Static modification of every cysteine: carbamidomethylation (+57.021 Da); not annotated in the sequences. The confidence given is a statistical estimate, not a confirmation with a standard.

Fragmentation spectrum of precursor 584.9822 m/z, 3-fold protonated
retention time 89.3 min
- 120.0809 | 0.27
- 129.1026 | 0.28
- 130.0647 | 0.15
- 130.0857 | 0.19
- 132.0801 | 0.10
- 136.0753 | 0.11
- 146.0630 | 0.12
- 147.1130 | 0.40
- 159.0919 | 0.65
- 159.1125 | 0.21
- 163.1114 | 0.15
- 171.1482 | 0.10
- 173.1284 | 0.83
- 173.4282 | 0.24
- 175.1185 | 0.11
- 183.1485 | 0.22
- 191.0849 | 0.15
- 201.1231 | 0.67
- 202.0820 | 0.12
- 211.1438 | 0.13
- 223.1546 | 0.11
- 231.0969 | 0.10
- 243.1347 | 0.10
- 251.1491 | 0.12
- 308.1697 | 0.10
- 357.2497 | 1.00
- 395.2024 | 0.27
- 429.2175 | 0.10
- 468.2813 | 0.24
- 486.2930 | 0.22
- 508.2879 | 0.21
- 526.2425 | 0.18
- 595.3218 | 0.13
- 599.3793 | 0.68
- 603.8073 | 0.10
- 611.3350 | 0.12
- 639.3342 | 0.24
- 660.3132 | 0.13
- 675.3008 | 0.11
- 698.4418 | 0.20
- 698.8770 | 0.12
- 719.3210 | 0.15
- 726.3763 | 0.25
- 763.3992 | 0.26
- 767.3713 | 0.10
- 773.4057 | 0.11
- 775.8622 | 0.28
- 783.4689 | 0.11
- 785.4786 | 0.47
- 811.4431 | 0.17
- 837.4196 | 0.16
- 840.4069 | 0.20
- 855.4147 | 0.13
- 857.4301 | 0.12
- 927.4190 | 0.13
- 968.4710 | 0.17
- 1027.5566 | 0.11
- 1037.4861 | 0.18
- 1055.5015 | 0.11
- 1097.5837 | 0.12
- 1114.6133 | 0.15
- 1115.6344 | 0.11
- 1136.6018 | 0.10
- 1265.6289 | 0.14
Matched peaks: 147.1130 = y1 +K, 357.2497 = y3 +PI, 486.2930 = y4 +E, 599.3793 = y5 +L, 698.4418 = y6 +V, 785.4786 = y7 +S, 1114.6133 = y11, 811.4431 = y16++, 526.2425 = b5, 639.3342 = b6 +I, 840.4069 = b9 +SGG, 968.4710 = b10 +Q, 1055.5015 = b11 +S, 129.1026 = y1-H2O, 130.0857 = y1-NH3, 468.2813 = y4-H2O, 1097.5837 = y11-NH3, 1037.4861 = b11-H2O, 191.0849 = a2, 611.3350 = a6, 202.0820 = SGG internal, 308.1697 = GLH internal, 395.2024 = SGLH internal
Interpretation: MSGLHISGGQSVLEPIK (prob. 0.99)
Bond coverage: 10 of 16 | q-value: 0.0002 | Taxon: Homo sapiens | Observed mass: 1751.925 Da | Order taken from the database: S2-H5, S7-G9, P15-I16

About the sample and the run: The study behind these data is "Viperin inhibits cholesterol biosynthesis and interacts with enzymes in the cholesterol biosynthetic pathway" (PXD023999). The sample derives from Homo sapiens. Sample conditions: strain: HEK293T; material: cells; genotype: 3x-FLAG empty vector; treatment: anti-FLAG pull-down; extract: anti-FLAG immunoprecipitation. Proteolysis was carried out with trypsin. Fragmentation: HCD; instrument: Orbitrap Fusion.